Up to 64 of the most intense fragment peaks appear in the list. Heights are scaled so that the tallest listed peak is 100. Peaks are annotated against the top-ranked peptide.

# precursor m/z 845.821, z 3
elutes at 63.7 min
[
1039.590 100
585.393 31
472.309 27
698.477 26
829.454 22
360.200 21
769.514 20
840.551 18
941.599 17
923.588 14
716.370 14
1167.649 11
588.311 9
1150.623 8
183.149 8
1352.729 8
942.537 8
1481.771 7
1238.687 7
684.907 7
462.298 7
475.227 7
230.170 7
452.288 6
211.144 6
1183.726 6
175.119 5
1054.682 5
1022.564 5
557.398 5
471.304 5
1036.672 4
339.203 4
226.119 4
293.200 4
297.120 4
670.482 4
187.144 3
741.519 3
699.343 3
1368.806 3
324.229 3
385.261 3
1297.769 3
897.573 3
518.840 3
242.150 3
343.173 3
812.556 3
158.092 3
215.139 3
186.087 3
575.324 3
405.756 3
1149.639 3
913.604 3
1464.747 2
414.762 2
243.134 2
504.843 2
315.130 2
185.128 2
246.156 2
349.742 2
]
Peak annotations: 175.119 = y1, 246.156 = y2, 360.200 = y3, 475.227 = y4, 588.311 = y5, 716.370 = y6, 829.454 = y7, 942.537 = y8, 1039.590 = y9, 1167.649 = y10, 1238.687 = y11, 1352.729 = y12, 1481.771 = y13, 472.309 = b2, 585.393 = b3, 293.200 = b3^2, 698.477 = b4, 349.742 = b4^2, 769.514 = b5, 385.261 = b5^2, 840.551 = b6, 941.599 = b7, 471.304 = b7^2, 1054.682 = b8, 1183.726 = b9, 1297.769 = b10, 1368.806 = b11, 684.907 = b11^2, 158.092 = y1-NH3, 343.173 = y3-NH3, 699.343 = y6-NH3, 1022.564 = y9-NH3, 1149.639 = y10-H2O, 1150.623 = y10-NH3, 575.324 = y10-H2O^2, 1464.747 = y13-NH3, 923.588 = b7-H2O, 462.298 = b7-H2O^2, 1036.672 = b8-H2O, 518.840 = b8-H2O^2, 557.398 = a3, 670.482 = a4, 741.519 = a5, 812.556 = a6, 913.604 = a7, 183.149 = internal-PI-CO, 185.128 = internal-IA, 186.087 = internal-NA, 187.144 = internal-TI-CO, 211.144 = internal-PI, 215.139 = internal-TI, 226.119 = internal-QP, 242.150 = internal-LQ, 243.134 = internal-IE, 297.120 = internal-ENA-H2O, 315.130 = internal-ENA, 324.229 = internal-PIL, 339.203 = internal-QPI, 452.288 = internal-QPIL, 230.170 = whole tag
Match: NK(+229.16)IIAATIENAQPILQIDNAR
Confidence: 0.90
Runners-up: K(+229.16)NIIAATIENAQPILQIDNAR (prob. 0.10)
Mods: a TMT 6/10/11-plex tag on K2
Bonds covered: 19 of 20
Source protein: Keratin, type I cytoskeletal 16 (KRT16, P08779)
Position in protein: 176-196
Neutral mass: 2534.441 Da
Order taken from the database: N1-K2

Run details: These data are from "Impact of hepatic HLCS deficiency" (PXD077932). This one is from Mus musculus. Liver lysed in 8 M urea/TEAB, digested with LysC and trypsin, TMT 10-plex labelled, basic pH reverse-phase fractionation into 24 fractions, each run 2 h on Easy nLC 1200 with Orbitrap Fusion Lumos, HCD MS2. Sample conditions: run type: fraction series; material: liver; genotype: Hlcs floxed; time: 24 h fasted; tmt mix: eGFP-injected control and iCre-injected Hlcs liver knockout; fraction: 6. Cleavage enzyme: trypsin. The mass spectrometer used was Orbitrap Fusion Lumos, with HCD as the fragmentation method.